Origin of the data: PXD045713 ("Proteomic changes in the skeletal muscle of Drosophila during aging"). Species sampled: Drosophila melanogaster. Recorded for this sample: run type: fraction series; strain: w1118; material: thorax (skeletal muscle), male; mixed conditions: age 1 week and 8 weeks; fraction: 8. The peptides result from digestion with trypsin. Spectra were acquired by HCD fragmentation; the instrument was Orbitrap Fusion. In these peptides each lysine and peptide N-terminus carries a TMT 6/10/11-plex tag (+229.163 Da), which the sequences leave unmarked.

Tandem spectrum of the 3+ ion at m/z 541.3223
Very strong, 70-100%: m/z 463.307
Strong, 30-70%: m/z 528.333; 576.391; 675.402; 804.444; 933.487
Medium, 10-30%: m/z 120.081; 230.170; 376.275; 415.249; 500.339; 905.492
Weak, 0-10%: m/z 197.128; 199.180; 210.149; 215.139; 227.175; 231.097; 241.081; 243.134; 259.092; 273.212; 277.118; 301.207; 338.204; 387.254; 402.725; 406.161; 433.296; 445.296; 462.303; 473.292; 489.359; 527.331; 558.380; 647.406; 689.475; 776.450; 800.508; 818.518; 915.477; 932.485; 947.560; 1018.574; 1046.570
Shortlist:
1. ANLFEELLSK (0.99)
Modifications: only the fixed ones; Explained intensity: 97%; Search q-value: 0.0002; Neutral mass: 1620.945 Da; Residues the ladder does not order: none
Peaks accounted for: y2 (463.307), b6 (933.487), b3 (528.333), y3 (576.391), b5 (804.444), b4 (675.402), y1 (376.275), imm. F (120.081), b2 (415.249), a3 (500.339), tag ion (230.170), a6 (905.492), y4 (689.475), b7 (1046.570), int(EE) (259.092), a5 (776.450), a4 (647.406), y5 (818.518), int(EE-H2O) (241.081), y3-H2O (558.380), int(FE) (277.118), b1 (301.207), y2-H2O (445.296), y6 (947.560), int(LL-CO) (199.180), int(EL-CO) (215.139), a7 (1018.574), y5-H2O (800.508), int(EE-CO) (231.097), a2 (387.254), int(FEE) (406.161), a1 (273.212), b6-H2O (915.477), int(LL) (227.175), int(EL) (243.134)